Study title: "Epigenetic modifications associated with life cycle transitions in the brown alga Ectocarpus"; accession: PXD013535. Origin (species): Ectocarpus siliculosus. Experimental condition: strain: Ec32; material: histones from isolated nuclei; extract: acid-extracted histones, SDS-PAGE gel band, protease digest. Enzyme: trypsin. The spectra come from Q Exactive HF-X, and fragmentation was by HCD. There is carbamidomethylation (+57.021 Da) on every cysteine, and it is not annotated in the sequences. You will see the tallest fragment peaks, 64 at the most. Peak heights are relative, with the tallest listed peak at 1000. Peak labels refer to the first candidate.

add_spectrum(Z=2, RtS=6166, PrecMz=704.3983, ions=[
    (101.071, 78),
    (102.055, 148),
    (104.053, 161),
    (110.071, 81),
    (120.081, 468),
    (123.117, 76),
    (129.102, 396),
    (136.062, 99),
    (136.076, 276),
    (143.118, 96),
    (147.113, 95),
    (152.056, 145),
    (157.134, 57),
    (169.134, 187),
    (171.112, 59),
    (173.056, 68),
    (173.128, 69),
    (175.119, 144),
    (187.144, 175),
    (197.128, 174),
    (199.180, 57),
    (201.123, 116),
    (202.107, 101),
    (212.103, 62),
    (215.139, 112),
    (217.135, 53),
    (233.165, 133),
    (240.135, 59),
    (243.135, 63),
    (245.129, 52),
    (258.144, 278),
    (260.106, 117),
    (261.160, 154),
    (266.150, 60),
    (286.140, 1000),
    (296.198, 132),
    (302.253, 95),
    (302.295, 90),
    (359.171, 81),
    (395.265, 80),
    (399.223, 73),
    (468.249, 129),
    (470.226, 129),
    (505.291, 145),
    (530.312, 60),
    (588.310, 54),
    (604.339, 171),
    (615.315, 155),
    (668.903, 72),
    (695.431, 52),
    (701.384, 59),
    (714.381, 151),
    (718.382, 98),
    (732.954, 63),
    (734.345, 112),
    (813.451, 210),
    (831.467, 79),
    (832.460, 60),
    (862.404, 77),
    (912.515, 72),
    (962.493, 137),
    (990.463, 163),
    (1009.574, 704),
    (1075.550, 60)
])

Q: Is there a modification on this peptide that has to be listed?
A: No, there is none to report.

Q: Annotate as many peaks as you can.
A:
147.113  y1 +K
468.249  y4 +SFS
615.315  y5 +F
714.381  y6 +V
813.451  y7 +V
912.515  y8 +V
1009.574  y9 +P
505.291  y9(2+)
173.056  b2 +DG
286.140  b3 +L
399.223  b4 +L
129.102  y1-18
258.144  a3
296.198  int(PVV)
395.265  int(PVVV)
120.081  imm(F)

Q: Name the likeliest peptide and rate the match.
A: DGLLPVVVFSFSK
Conf.: 99%